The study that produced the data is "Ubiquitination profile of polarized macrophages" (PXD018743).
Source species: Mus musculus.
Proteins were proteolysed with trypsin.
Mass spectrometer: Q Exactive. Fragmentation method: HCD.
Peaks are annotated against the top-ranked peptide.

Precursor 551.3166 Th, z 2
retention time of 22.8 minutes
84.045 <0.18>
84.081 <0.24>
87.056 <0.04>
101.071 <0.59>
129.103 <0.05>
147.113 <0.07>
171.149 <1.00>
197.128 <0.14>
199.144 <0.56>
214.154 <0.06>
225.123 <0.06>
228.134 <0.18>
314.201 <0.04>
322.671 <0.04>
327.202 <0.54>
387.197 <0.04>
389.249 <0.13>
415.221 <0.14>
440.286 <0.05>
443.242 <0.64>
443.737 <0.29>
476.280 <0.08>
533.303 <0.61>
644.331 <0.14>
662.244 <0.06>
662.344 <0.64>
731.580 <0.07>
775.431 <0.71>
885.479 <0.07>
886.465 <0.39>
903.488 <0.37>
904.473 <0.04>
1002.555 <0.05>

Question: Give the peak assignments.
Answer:
y1 +K: 147.11
y2 +K[GG]: 389.25
y3 +S: 476.28
y4 +G: 533.30
y5 +E: 662.34
y6 +L: 775.43
y7 +Q: 903.49
y8 +V: 1002.56
b2 +VV: 199.14
b3 +Q: 327.20
b4 +L: 440.29
y1-H2O: 129.10
y5-H2O: 644.33
y5-H2O(2+): 322.67
y7-H2O: 885.48
y7-NH3: 886.47
y7-H2O(2+): 443.24
y7-NH3(2+): 443.74
a2: 171.15
VQ internal: 228.13
GSK[GG] internal: 387.20
Imm-E-H2O: 84.05
Imm-K-NH3: 84.08
Imm-Q: 101.07

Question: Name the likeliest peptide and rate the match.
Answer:
1. VVQLEGSK[GG]K: high, 99%

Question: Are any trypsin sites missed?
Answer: No site was missed.

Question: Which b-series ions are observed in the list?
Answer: b2, b3 and b4.

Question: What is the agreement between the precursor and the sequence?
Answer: The deviation from the calculated m/z of 551.3168 is -0.3 ppm.

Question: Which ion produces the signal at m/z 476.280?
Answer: The m/z 476.280 peak is y3, meaning the last 3 residues (SKK), charge 1+.